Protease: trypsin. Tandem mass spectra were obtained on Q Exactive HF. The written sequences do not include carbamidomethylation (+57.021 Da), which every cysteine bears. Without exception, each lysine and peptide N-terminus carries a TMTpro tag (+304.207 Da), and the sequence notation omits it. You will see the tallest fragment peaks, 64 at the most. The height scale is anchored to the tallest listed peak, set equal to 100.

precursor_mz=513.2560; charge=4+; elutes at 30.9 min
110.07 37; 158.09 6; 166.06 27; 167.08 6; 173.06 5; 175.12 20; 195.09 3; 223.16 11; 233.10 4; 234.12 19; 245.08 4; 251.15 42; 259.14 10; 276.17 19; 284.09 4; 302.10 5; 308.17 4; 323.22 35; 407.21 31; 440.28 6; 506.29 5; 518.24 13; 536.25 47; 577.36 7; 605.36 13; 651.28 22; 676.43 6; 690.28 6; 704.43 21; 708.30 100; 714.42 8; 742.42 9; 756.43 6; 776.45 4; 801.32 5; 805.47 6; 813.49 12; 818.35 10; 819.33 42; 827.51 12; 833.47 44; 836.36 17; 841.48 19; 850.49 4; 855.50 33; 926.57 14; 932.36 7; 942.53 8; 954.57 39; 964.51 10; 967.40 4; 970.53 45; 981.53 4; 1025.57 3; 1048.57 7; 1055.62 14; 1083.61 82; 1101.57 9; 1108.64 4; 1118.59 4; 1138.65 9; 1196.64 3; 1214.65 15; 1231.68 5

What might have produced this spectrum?
1. IHGGSVVEMQGDEMTR [0.99]

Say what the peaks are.
mz,ion
175.12,y1 +R
276.17,y2 +T
407.21,y3 +M
536.25,y4 +E
651.28,y5 +D
708.30,y6 +G
836.36,y7 +Q
967.40,y8 +M
756.43,b5
855.50,b6 +V
954.57,b7 +V
1083.61,b8 +E
1214.65,b9 +M
158.09,y1-NH3
259.14,y2-NH3
518.24,y4-H2O
690.28,y6-H2O
818.35,y7-H2O
819.33,y7-NH3
1196.64,b9-H2O
827.51,a6
926.57,a7
1055.62,a8
173.06,int GD
195.09,int HG
233.10,int MT
245.08,int DE
284.09,int GDE-H2O
302.10,int GDE
110.07,imm. H